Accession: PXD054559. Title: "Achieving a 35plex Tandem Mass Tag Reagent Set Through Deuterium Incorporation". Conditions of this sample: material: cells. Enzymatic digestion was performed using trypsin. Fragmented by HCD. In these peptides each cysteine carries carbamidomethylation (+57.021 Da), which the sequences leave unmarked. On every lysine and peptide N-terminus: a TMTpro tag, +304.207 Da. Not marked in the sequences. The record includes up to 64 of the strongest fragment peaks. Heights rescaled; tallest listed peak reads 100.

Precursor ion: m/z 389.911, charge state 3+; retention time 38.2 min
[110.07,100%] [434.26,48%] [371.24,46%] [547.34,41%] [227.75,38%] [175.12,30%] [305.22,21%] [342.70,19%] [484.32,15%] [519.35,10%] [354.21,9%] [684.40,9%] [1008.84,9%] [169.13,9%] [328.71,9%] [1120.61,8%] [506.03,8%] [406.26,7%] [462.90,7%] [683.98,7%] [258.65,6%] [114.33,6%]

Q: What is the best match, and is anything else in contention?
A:
* EIHIPVR: 95%

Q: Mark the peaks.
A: 110.07 imm(H), 175.12 y1, 305.22 intact tag, 342.70 b3^2, 354.21 y3-NH3, 371.24 y3, 406.26 a1, 434.26 b1, 484.32 y4, 519.35 a2, 547.34 b2, 684.40 b3

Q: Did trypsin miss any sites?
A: None present.

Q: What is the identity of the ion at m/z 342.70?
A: At m/z 342.70 the ion is b3^2, which denotes the first 3 residues (EIH), charge 2+.

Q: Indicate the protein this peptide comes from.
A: Glycerol kinase 5 (GK5, Q6ZS86), residues 427 to 433.

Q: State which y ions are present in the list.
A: y1, y3 and y4.